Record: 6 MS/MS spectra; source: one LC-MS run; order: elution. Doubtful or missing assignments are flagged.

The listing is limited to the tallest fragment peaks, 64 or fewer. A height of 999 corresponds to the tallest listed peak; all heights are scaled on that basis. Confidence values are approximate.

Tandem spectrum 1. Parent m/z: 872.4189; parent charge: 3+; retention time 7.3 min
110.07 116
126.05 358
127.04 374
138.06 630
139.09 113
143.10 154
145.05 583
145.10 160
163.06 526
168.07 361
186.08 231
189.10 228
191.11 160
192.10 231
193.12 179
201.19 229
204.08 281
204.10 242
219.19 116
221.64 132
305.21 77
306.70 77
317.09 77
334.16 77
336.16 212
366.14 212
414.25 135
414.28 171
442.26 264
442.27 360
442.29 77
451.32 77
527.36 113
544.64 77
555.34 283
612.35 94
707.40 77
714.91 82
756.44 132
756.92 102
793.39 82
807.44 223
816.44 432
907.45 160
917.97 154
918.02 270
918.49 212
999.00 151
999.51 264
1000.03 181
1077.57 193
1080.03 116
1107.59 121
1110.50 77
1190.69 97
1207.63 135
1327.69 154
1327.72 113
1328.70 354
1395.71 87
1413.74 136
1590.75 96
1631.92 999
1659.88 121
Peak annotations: b(9) at 1413.74, imm(H) at 110.07, b(9)-H2O at 1395.71, b(11)²⁺ at 793.39, whole tag at 305.21
Potential peptides:
#1 (+304.21)-DHDRSDRINDGDRPESSPSR, 25%

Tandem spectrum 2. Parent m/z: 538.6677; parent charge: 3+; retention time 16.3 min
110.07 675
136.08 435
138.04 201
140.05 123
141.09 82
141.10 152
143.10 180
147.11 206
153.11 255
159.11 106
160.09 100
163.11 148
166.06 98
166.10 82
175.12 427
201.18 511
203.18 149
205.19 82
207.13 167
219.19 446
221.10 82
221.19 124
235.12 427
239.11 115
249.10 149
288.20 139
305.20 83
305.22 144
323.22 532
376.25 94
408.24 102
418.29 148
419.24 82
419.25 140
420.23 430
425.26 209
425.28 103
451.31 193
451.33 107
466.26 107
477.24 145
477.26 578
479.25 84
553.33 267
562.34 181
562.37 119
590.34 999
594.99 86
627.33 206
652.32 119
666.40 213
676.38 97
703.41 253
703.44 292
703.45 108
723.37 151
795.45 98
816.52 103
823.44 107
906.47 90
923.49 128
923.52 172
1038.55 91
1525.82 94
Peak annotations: nothing assigned
Potential peptides: no reliable match

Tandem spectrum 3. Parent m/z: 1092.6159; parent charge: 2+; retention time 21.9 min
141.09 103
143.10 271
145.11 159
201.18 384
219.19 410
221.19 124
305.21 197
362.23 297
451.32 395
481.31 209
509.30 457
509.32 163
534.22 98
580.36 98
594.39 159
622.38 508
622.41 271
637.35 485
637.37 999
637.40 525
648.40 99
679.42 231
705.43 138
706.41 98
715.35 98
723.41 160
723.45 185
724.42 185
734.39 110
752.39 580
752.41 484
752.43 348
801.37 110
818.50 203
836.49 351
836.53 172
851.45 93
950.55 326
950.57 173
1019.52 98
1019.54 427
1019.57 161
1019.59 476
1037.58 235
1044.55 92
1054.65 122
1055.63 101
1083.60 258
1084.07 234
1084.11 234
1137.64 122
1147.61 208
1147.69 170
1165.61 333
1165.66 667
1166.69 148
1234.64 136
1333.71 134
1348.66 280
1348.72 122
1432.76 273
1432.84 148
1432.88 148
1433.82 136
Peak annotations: y(3) at 637.37, b(8) at 1165.66, b(3) at 622.38, y(4) at 752.41, b(7)-H2O at 1019.59, b(2) at 509.30, y(1) at 451.32, b(1) at 362.23, precursor-H2O²⁺ at 1083.60, b(7) at 1037.58, precursor-NH3²⁺ at 1084.11, a(2) at 481.31, y(8) at 1147.61, b(5)-H2O at 818.50, whole tag at 305.21, b(4) at 723.45, b(6) at 950.57, b(5) at 836.53, y(7) at 1019.57, a(3) at 594.39, b(11) at 1432.84, b(4)-H2O at 705.43, y(9) at 1234.64, y(10) at 1348.72, y(4)-H2O at 734.39, y(2) at 580.36
Potential peptides:
#1 (+304.21)-GFLTINSQPAVN(+0.98)GEK(+304.21), 99%

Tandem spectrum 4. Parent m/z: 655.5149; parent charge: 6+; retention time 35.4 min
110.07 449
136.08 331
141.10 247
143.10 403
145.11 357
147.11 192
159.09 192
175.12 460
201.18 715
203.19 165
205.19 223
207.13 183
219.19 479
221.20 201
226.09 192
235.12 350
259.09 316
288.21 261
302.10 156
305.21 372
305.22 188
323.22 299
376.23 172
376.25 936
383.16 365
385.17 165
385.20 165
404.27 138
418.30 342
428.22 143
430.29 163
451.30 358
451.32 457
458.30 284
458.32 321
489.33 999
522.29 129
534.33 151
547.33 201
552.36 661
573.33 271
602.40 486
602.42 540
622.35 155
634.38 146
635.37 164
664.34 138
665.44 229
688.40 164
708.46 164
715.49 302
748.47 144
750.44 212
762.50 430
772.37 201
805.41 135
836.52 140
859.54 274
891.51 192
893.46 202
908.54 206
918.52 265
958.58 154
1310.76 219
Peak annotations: b(2) at 489.33, b(1) at 376.25, y(2) at 552.36, b(3) at 602.42, y(1) at 451.32, imm(H) at 110.07, y(4) at 762.50, b(4) at 715.49, y(5) at 859.54, y(3) at 665.44, y(5)²⁺ at 430.29, b(6) at 958.58
Potential peptides:
#1 (+304.21)-AILLENQEQN(+0.98)GETTLAEPHIMTGVSSPPLTK(+304.21), 70%
#2 (+304.21)-AILLENQEQNGETTLAEPHIMTGVSSPPLTK(+304.21) as its M+1 isotope, 10%

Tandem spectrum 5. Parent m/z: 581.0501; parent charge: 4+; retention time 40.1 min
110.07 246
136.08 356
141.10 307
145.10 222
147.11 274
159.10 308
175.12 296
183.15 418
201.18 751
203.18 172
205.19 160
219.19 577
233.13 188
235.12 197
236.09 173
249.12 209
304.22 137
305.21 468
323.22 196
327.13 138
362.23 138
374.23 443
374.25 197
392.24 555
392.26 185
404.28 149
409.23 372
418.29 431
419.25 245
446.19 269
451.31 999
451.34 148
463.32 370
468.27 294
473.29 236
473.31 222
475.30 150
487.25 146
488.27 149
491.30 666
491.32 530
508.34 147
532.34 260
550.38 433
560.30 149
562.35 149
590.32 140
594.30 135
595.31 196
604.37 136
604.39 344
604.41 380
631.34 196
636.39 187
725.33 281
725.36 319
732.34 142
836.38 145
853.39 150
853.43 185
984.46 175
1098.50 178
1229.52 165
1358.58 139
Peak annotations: b(1) at 392.24, b(2) at 491.32, whole tag at 305.21, y(3) at 409.23, a(2) at 463.32, b(3) at 604.39, y(6) at 725.36, y(1) at 175.12, imm(H) at 110.07, b(2)-H2O at 473.31, y(5) isotope at 595.31, y(9) at 1098.50, y(8) at 984.46, y(10) at 1229.52, y(7) at 853.39, y(7)-NH3 at 836.38, internal-PIFEMN at 732.34, y(11) at 1358.58, y(5) at 594.30
Potential peptides:
#1 (+304.21)-SVIPIFEMNMQMANPHR as its M+2 isotope, 99%

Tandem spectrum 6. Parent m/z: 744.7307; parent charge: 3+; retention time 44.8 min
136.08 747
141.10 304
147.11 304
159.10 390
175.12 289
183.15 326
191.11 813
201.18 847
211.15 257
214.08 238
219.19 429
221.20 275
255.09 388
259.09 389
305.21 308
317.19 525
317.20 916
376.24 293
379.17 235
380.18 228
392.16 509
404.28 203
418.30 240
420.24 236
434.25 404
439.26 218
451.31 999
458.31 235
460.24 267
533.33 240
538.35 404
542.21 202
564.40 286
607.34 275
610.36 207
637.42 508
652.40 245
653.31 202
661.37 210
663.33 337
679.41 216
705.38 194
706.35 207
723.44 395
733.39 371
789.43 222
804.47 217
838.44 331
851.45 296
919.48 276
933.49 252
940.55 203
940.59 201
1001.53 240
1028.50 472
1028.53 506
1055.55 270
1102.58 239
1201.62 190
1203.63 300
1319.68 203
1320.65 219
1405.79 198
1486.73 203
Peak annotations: y(1) at 451.31, imm(Y) at 136.08, y(3) at 637.42, b(1) at 434.25, b(4) at 733.39, b(5) at 919.48
Potential peptides:
#1 (+304.21)-ELGEWGLDN(+0.98)YLSVK(+304.21), 35%
#2 (+304.21)-ELGEWGLDNYLSVK(+304.21) as its M+1 isotope, 20%

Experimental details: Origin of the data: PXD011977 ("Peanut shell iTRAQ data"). Taxonomy: Arachis hypogaea. Experimental condition: run type: fraction series; material: shell; extract: high-pH reversed-phase peptide fraction; itraq channels: mixed treatment conditions. Protease for the digest: trypsin. The mass spectrometer was TripleTOF 5600.